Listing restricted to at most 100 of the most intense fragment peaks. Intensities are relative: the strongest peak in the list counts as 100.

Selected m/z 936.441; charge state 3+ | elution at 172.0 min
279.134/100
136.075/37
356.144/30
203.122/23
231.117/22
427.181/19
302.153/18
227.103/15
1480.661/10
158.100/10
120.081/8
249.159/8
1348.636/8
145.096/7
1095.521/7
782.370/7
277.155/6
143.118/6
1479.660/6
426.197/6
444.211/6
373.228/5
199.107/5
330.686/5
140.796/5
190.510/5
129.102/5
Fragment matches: 279.134 y2 +PY | 231.117 b2 +MV | 302.153 b3 +A | 1348.636 b12 | 1479.660 b13 +M | 203.122 a2 | 199.107 int PE-CO | 227.103 int PE | 249.159 int YL-CO | 277.155 int YL | 356.144 int PEE | 427.181 int PEEA | 120.081 F immonium | 136.075 Y immonium | 1480.661 b13 iso1
Shortlist:
  MVAVFDTAFHQTMPEEAYLYALPY: 60%
Observed mass: 2806.301 Da

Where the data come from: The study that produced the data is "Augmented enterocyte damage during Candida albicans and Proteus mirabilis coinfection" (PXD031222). Organisms in this study: Candida albicans and Proteus mirabilis HI4320. Recorded for this sample: strain: HI4320; medium: KBM cell culture medium; treatment: none (unconditioned medium); time: 5 h. Digestion: trypsin. Instrument used: Q Exactive HF.